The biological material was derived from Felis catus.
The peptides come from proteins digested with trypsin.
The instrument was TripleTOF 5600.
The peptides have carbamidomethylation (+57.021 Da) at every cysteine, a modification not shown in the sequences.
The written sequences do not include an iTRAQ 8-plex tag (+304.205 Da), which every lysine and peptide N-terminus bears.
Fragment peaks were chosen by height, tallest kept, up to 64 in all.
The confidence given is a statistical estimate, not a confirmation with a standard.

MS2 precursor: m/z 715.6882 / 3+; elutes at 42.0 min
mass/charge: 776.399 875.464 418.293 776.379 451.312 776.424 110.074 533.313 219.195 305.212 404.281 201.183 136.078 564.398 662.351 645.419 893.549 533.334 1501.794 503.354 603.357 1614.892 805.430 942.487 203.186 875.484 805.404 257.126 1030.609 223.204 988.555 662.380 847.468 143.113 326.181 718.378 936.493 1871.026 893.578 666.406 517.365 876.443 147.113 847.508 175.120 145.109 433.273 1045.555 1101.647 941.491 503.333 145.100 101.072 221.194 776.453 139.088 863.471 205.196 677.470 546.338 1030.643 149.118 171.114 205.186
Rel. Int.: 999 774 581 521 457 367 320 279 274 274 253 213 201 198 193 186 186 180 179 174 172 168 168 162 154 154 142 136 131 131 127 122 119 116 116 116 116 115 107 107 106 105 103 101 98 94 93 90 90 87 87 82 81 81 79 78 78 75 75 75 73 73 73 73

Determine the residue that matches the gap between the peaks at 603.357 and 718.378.
Here the gap is 115.021, a match for aspartate (D) with its residue mass of 115.027.

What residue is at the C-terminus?
Arginine (R)

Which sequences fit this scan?
VVYFGDSMHSDIFPAR (99%)

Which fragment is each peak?
110.074 → immonium H
136.078 → immonium Y
175.120 → y1
305.212 → intact tag
326.181 → y3-NH3
404.281 → b1
503.354 → b2
603.357 → y5
666.406 → b3
718.378 → y6
805.430 → y7
942.487 → y8

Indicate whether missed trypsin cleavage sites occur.
The peptide contains none.

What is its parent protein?
5'-nucleotidase domain containing 1 (NT5DC1, A0ABI7XHP1), residues 308 to 323.

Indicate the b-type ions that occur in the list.
b1, b2 and b3.